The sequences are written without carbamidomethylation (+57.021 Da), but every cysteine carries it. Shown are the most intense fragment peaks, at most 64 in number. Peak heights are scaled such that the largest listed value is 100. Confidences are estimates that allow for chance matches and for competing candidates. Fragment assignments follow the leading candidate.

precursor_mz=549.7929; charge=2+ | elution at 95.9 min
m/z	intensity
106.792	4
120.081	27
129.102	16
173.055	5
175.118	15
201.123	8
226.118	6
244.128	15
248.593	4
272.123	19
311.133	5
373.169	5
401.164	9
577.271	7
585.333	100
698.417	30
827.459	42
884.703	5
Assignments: 175.118 = y1 +R | 585.333 = y5 | 698.417 = y6 +L | 827.459 = y7 +E | 173.055 = b2 +N[+0.9840]G | 272.123 = b3 +V | 401.164 = b4 +E | 244.128 = a3 | 373.169 = a4
Top hit: N[+0.9840]GVELPEIAR
ID confidence: 0.98
Mods: deamidation on N1; Calculated monoisotopic mass: 1097.5717 Da; Bond coverage: 5 of 9; Protein match: DBH-like monooxygenase protein 1 (Moxd1, A0A2B4RED0); Stretches of unproven order: N1-G2, P6-A9

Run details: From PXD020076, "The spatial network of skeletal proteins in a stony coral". The biological source of the sample is Stylophora pistillata. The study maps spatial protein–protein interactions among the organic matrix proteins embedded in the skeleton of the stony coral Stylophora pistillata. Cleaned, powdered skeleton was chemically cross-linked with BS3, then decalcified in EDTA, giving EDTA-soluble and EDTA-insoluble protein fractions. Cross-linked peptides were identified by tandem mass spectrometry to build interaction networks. Bleached skeletal powder cross-linked with BS3 (5 or 10 mM), decalcified in 0.5 M EDTA into soluble and insoluble fractions, SDS-PAGE stacked, in-gel trypsin digestion; C18 reversed-phase LC-MS/MS on Q Exactive HF, cross-link search. The sample: material: skeleton (cleaned skeletal powder); treatment: BS3 cross-linking; extract: EDTA-soluble skeletal organic matrix. The protease used was trypsin. MS used: Q Exactive HF.